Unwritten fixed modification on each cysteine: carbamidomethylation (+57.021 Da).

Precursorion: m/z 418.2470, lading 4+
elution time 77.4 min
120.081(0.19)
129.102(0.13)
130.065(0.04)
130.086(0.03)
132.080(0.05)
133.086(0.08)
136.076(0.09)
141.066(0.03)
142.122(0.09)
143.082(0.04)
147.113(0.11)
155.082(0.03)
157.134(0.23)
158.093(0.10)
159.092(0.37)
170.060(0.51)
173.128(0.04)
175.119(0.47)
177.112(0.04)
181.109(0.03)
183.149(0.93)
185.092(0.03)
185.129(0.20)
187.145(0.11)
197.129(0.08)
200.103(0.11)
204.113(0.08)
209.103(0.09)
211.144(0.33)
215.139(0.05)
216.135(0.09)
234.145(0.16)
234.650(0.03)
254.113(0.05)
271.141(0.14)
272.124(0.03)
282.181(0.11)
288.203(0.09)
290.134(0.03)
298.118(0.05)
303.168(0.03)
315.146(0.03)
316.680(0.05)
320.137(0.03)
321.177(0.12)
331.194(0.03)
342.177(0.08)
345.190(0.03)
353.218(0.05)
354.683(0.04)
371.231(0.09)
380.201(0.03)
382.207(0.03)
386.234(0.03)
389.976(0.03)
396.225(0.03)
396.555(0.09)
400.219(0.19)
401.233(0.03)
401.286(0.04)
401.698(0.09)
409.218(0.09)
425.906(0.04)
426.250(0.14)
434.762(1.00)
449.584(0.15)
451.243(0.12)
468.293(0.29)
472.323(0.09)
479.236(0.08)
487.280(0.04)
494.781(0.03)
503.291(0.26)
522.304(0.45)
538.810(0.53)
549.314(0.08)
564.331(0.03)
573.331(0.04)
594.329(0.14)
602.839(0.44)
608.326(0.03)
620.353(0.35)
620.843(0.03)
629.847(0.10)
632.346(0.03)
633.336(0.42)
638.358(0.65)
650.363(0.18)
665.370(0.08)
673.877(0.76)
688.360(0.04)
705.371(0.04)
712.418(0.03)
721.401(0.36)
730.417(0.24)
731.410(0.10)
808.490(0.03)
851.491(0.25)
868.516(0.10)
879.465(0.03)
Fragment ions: y1 175.12, y4 468.29, y4(2+) 234.65, y6(2+) 386.23, y7 868.52, y7(2+) 434.76, y8(2+) 503.29, y9(2+) 538.81, y10(2+) 602.84, y11(2+) 638.36, y11(3+) 425.91, y12(2+) 673.88, y12(3+) 449.58, y13(2+) 730.42, y13(3+) 487.28, y14(4+) 389.98, b2 211.14, b12(2+) 650.36, y1-NH3 158.09, y7-NH3 851.49, y7-NH3(2+) 426.25, y8-NH3(2+) 494.78, y10-NH3(2+) 594.33, y11-NH3(2+) 629.85, a2 183.15, internal AA 143.08, internal LA-CO 157.13, internal AH-CO 181.11, internal LA 185.13, internal PV 197.13, internal AQ 200.10, internal AH 209.10, internal AAQ 271.14, internal PLA 282.18, internal AAQA 342.18, internal PLAA 353.22, imm. F 120.08
Likeliest peptide: LPLAAQAHPFRPPVR (high, 99%)
Formula: C78H124N24O17 | Mass error: +0.8 ppm | Cleavages seen: 12 of 14 | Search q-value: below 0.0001 | Taxon: Mus musculus | Precursor neutral mass: 1668.959 Da | Order taken from the database: F10-R11, P13-V14

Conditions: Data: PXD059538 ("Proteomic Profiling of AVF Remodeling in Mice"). The sample is from Mus musculus. Experimental condition: material: inferior vena cava tissue; time: postoperative day 7. Enzymatic digestion was performed using trypsin. The peptides were measured on Q Exactive HF.